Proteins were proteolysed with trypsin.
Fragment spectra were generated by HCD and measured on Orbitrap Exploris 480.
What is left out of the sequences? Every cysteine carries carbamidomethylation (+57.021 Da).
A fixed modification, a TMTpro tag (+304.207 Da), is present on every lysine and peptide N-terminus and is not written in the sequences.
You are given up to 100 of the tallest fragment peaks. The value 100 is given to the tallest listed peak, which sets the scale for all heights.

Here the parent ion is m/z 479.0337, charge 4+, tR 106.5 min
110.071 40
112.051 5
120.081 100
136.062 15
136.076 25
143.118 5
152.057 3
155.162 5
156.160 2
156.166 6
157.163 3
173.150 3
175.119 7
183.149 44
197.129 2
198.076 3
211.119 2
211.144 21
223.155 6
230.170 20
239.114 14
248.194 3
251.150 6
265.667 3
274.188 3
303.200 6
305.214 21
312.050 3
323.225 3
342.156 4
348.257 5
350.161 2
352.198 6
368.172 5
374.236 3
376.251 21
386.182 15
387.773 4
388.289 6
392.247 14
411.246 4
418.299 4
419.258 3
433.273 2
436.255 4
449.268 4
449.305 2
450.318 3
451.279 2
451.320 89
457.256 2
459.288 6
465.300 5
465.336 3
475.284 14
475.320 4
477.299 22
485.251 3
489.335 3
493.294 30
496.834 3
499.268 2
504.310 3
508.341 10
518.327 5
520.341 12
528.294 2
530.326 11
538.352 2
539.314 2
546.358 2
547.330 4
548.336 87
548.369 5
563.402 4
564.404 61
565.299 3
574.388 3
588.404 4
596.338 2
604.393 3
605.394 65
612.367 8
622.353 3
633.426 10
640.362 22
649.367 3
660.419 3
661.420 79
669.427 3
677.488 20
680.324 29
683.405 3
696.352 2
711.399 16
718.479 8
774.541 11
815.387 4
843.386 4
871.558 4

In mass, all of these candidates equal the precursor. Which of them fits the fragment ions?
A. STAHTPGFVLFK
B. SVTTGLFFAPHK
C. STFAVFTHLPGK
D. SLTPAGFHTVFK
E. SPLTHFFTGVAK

C, peptide STFAVFTHLPGK.

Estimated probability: 99%
Ions assigned: {"110.07": "imm(H)", "120.08": "imm(F)", "303.20": "y3++", "305.21": "whole tag", "352.20": "internal THL", "368.17": "internal FTH-H2O", "386.18": "internal FTH", "392.25": "b1", "451.32": "y1", "465.30": "a2", "475.28": "b2-H2O", "485.25": "internal VFTH", "493.29": "b2", "499.27": "internal FTHL", "508.34": "y2", "605.39": "y3", "612.37": "a3", "622.35": "b3-H2O", "640.36": "b3", "683.41": "a4", "711.40": "b4", "718.48": "y4"}